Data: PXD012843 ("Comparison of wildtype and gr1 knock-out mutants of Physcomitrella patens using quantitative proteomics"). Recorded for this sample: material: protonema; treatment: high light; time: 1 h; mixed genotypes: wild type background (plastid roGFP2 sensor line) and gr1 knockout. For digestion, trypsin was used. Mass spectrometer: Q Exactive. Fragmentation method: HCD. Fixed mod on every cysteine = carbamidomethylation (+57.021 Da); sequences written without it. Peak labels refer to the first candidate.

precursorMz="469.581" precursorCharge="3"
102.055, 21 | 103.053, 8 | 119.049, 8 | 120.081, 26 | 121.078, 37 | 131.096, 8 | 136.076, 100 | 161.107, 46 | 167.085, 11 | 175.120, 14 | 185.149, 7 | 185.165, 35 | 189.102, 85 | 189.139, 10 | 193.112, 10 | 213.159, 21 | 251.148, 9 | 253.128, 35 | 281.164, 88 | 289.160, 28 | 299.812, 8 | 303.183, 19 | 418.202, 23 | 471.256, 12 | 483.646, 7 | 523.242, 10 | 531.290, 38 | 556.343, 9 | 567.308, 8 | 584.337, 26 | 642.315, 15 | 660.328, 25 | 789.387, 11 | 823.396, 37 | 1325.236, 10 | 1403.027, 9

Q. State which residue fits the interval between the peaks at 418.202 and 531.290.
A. The spacing comes out at 113.088. That corresponds to leucine or isoleucine (L/I), residue mass 113.084.

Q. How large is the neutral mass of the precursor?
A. 1405.721 Da, where the mass equals 3 times (m/z − 1.00728).

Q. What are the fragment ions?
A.
102.055 imm E
136.076 imm Y
175.120 y1
289.160 y2
418.202 y3
471.256 b4
531.290 y4
556.343 a5
567.308 b5-NH3
584.337 b5
642.315 y5-H2O
660.328 y5
823.396 y6

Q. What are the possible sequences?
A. KDNLLYELENR
Probability: 99%

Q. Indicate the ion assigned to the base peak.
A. It is imm Y at m/z 136.076: the immonium ion of tyrosine.

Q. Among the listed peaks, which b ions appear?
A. b4 and b5.

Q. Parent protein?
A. Protein TIC 214 (TIC214, Q6YXP5), residues 343 to 353 (not unique: other genes encoding it, 1).